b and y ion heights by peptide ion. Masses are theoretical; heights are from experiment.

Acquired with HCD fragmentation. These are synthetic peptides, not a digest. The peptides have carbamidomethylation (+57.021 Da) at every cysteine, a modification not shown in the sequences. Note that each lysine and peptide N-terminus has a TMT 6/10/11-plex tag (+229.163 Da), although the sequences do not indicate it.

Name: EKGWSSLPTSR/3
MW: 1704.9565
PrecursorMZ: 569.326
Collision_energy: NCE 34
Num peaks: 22
175.119 56 y1
230.629 2 y4++
262.151 6 y2
358.739 16 b2++
359.213 14 b1
363.199 2 y3
387.250 15 b3++
460.251 31 y4
480.289 30 b4++
523.805 27 b5++
567.321 89 b6++
573.336 7 y5
623.863 100 b7++
660.367 11 y6
672.390 2 b8++
674.383 25 y10++
722.914 18 b9++
747.400 18 y7
766.430 17 b10++
933.479 3 y8
990.500 7 y9
1246.720 1 b7

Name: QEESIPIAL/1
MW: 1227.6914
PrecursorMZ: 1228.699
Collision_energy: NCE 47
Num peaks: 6
132.102 2 y1
203.139 3 y2
358.229 95 b1
487.271 100 b2
616.314 77 b3
703.346 19 b4

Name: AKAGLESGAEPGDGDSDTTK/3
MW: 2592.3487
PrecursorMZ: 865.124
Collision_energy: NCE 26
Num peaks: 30
365.255 1 b3++
376.276 3 y1
450.308 3 b5++
477.323 3 y2
514.829 8 b6++
558.345 5 b7++
578.371 8 y3
586.856 3 b8++
611.293 65 y10++
622.374 16 b9++
675.815 4 y11++
686.895 100 b10++
693.398 3 y4
735.422 5 b11++
763.933 4 b12++
780.430 10 y5
821.446 33 b13++
849.957 3 b14++
895.457 2 y6
899.608 1 b5
907.470 13 b15++
950.986 1 b16++
952.478 12 y7
1008.500 5 b17++
1067.505 1 y8
1124.527 1 y9
1172.704 1 b8
1221.580 19 y10
1243.741 2 b9
1372.784 9 b10

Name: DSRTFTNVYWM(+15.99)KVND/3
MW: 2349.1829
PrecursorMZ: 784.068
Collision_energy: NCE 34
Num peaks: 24
248.088 14 y2
294.669 16 b3++
345.197 65 b1
347.156 5 y3
418.727 5 b5++
432.229 2 b2
469.251 9 b6++
519.268 2 y6++
526.272 100 b7++
575.806 91 b8++
588.330 2 b3
657.338 98 b9++
704.414 35 y4
707.355 2 y9++
750.378 33 b10++
823.895 5 b11++
851.449 7 y5
1003.504 7 y14++
1037.529 7 y6
1051.537 9 b7
1150.605 9 b8
1200.592 5 y7
1313.669 14 b9
1499.748 2 b10

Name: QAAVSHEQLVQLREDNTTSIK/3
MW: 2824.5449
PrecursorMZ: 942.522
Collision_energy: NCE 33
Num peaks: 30
358.229 49 b1
376.276 79 y1
429.266 37 b2
489.360 18 y2
500.303 46 b3
540.785 24 b8++
576.392 12 y3
597.327 17 b9++
599.371 39 b4
646.854 19 y9++
677.440 12 y4
686.403 15 b5
710.891 9 b11++
767.425 19 y11++
816.960 7 y12++
823.462 9 b6
873.502 7 y13++
892.530 47 y6
910.005 15 b14++
937.531 100 y14++
952.505 14 b7
967.518 65 b15++
1007.557 10 y7
1070.582 11 y16++
1114.098 22 y17++
1136.600 7 y8
1163.632 23 y18++
1199.150 13 y19++
1225.646 7 b20++
1234.669 25 y20++

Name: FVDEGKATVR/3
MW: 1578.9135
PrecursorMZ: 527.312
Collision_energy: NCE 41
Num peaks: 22
175.119 100 y1
274.187 9 y2
375.235 6 y3
377.239 44 b1
430.779 30 y6++
446.272 11 y4
476.307 23 b2
495.301 70 y7++
552.814 11 y8++
567.832 52 b6++
591.334 77 b3
602.348 22 y9++
603.350 38 b7++
653.874 25 b8++
703.408 29 b9++
720.377 13 b4
777.398 9 b5
860.552 6 y6
989.594 5 y7
1104.621 10 y8
1203.689 6 y9
1205.693 2 b7

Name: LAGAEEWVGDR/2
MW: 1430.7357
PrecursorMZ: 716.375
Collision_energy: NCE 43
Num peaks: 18
175.119 100 y1
290.146 5 y2
343.254 45 b1
347.167 11 y3
414.291 20 b2
446.236 9 y4
471.313 19 b3
542.350 23 b4
545.252 2 y10++
632.315 22 y5
671.393 33 b5
761.358 9 y6
800.435 32 b6
890.400 2 y7
961.437 1 y8
986.514 3 b7
1018.459 5 y9
1089.496 7 y10

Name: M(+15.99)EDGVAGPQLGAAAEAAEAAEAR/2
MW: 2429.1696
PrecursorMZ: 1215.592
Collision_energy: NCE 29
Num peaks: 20
175.119 14 y1
246.156 57 y2
377.206 14 b1
517.273 43 y5
621.275 86 b3
717.353 14 y7
777.365 57 b5
788.390 43 y8
848.402 57 b6
905.424 29 b7
988.469 29 y10
1059.506 29 y11
1130.544 29 y12
1187.565 71 y13
1243.619 14 b10
1300.649 43 y14
1525.760 57 y16
1582.782 100 y17
1653.819 86 y18
1809.909 100 y20

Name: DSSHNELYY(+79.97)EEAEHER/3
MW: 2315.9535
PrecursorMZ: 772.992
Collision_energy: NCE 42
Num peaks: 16
175.119 42 y1
304.162 8 y2
328.664 60 b4++
345.197 13 b1
385.685 100 b5++
432.229 17 b2
441.220 27 y3
450.206 75 b6++
506.749 11 b7++
519.261 64 b3
570.263 8 y4
641.300 17 y5
656.320 26 b4
770.343 19 y6
899.385 22 y7
1142.415 13 y8